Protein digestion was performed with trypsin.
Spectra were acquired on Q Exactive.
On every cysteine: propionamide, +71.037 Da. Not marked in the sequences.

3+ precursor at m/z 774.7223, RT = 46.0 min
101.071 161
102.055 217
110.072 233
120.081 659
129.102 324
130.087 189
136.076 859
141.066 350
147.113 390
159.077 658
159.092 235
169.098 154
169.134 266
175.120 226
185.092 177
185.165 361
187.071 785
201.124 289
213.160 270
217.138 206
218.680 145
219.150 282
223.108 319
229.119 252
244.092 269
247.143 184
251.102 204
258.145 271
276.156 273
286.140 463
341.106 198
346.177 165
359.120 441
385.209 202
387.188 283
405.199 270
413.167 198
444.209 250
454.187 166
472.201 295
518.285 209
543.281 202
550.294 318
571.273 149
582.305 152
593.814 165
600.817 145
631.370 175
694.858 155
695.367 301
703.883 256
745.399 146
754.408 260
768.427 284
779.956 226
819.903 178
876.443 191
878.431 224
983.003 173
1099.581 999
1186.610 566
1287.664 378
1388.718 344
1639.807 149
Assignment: GEGDLVLSYTTSPAYHLIEEK (firm)
Mods: none
Elemental formula: C104H160N24O36
Calculated mass: 2321.1427 Da
Explained intensity: 73%
Cleavages seen: 16 of 20
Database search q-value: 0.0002
Neutral mass: 2321.145 Da
Residues the ladder does not order: G1-E2, S8-Y9, P13-Y15
Peak labels: 102.055 -> Imm-E; 110.072 -> Imm-H; 129.102 -> y1-H2O; 130.087 -> y1-NH3; 136.076 -> Imm-Y; 147.113 -> y1; 159.077 -> a2; 169.098 -> int PA; 185.092 -> int SP; 185.165 -> int LV-CO; 187.071 -> b2; 201.124 -> int LS; 213.160 -> int LV; 223.108 -> int SY-CO; 229.119 -> int DL; 244.092 -> b3; 251.102 -> int SY; 258.145 -> y2-H2O; 276.156 -> y2; 286.140 -> int GDL; 341.106 -> b4-H2O; 359.120 -> b4; 385.209 -> int GDLV; 387.188 -> y3-H2O; 405.199 -> y3; 444.209 -> a5; 454.187 -> b5-H2O; 472.201 -> b5; 518.285 -> y4; 543.281 -> a6; 550.294 -> y9++; 571.273 -> b6; 582.305 -> int PAYHL; 593.814 -> y10++; 631.370 -> y5; 694.858 -> y12++; 768.427 -> y6; 819.903 -> y14++; 876.443 -> y15++; 1099.581 -> y9; 1186.610 -> y10; 1287.664 -> y11; 1388.718 -> y12